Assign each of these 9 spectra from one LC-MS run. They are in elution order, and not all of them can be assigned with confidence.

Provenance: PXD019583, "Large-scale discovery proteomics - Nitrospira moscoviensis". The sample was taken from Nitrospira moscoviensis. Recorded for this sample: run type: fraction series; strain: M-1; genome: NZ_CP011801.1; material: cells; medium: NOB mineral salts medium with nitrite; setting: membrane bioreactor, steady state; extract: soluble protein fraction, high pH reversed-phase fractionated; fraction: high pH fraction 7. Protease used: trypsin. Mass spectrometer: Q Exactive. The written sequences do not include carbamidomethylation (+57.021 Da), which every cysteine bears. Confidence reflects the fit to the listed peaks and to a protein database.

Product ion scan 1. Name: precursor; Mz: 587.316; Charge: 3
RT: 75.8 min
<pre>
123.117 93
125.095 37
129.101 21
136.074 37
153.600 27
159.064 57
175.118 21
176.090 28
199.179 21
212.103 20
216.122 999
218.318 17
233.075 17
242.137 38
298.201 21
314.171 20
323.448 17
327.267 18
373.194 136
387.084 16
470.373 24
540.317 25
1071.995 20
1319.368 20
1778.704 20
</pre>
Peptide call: unassigned

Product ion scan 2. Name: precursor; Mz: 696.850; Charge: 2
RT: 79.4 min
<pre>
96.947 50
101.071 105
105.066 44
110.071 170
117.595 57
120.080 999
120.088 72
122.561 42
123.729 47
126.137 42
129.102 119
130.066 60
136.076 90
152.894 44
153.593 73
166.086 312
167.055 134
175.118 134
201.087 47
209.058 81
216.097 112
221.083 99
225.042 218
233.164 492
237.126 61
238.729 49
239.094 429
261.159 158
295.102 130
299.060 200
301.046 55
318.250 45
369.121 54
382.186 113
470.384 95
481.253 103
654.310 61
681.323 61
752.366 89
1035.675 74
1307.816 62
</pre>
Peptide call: no reliable match

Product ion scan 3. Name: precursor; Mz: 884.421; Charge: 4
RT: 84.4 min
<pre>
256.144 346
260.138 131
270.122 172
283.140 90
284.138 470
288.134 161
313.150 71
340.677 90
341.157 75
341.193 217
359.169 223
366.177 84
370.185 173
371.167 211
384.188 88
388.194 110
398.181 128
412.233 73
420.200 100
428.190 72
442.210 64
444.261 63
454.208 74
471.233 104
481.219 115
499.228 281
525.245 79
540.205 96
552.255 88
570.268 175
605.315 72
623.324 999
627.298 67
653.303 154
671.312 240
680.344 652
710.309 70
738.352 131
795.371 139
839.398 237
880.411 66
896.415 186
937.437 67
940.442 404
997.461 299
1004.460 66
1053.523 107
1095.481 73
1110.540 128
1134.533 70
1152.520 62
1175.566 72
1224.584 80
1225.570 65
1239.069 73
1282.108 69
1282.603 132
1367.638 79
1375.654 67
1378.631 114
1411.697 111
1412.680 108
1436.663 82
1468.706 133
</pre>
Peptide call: no peptide assigned

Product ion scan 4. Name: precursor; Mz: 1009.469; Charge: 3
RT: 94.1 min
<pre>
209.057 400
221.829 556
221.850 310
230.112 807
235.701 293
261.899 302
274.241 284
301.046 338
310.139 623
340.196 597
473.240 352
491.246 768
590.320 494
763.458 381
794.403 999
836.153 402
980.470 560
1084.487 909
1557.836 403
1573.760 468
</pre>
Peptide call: unknown

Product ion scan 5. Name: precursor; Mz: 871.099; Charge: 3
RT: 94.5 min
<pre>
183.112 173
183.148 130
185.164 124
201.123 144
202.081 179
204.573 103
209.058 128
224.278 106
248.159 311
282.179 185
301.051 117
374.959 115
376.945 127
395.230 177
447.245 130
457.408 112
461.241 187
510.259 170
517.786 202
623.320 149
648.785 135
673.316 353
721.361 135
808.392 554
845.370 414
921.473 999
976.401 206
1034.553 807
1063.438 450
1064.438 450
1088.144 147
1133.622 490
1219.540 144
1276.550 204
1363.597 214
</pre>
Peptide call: unknown

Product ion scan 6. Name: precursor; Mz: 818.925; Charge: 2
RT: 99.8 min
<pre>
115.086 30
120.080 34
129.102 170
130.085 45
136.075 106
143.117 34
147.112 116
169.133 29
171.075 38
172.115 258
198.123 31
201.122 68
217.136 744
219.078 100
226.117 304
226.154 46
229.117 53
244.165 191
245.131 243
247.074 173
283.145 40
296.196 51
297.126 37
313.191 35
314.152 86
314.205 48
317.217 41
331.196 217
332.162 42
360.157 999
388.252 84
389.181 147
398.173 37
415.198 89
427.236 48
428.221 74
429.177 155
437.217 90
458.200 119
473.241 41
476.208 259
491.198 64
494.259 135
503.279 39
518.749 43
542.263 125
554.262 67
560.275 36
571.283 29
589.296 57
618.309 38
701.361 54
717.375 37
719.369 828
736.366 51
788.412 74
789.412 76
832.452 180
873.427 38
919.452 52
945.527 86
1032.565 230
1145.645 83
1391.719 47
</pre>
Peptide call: MIDMLSLLPQYSPK via the M+1 peak
Conf.: very likely, 90%
Assigned peaks:
* 360.157 = b3
* 719.369 = y6
* 217.136 = a2
* 226.117 = int(PQ)
* 476.208 = int(PQYS)
* 245.131 = b2
* 1032.565 = y9
* 331.196 = y3
* 244.165 = y2
* 832.452 = y7
* 247.074 = int(DM)
* 129.102 = y1-H2O
* 389.181 = int(PQY)
* 494.259 = y4
* 147.112 = y1
* 136.075 = immonium Y
* 219.078 = int(DM-CO)
* 945.527 = y8
* 1145.645 = y10
* 201.122 = int(LS)
* 491.198 = b4
* 701.361 = y6-H2O
* 229.117 = int(ID)
* 296.196 = int(LSL-H2O)
* 314.205 = int(LSL)
* 1391.719 = y12
* 226.154 = y2-H2O
* 130.085 = y1-NH3
* 332.162 = a3
* 473.241 = int(IDML)
* 198.123 = int(PQ-CO)
Probable second peptide in the scan: KMDTFIHYAVGAAQMAVDDAGLK (3+, m/z 818.07): y3 317.217, y4 388.252, y5 503.279, y6 618.309, y7 717.375, b6 736.366, y8 788.412, b7 873.427, y9 919.452

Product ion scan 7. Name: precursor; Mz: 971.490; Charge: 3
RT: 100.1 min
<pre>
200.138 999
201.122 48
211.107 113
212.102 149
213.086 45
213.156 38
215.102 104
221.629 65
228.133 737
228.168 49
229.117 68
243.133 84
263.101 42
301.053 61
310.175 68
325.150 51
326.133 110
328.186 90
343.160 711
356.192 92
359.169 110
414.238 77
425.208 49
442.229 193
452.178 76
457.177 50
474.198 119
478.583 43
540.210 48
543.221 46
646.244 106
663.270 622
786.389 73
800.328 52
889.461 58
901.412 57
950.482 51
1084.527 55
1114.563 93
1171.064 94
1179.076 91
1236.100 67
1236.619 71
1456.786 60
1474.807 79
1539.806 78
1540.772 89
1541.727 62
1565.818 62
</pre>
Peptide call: unidentified

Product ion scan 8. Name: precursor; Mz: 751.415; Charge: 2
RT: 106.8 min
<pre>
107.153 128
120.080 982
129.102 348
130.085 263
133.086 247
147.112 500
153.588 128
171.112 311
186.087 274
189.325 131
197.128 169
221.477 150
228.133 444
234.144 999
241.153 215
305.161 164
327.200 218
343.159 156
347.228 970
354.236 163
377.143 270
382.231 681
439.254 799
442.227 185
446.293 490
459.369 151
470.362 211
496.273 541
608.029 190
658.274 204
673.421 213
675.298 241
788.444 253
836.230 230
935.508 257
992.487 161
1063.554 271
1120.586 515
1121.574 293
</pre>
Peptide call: unassigned

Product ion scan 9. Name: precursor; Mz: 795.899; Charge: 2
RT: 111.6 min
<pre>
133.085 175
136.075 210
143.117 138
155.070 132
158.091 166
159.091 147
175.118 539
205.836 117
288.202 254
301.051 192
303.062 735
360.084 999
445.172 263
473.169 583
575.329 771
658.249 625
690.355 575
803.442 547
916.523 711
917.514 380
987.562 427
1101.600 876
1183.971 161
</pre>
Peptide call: unknown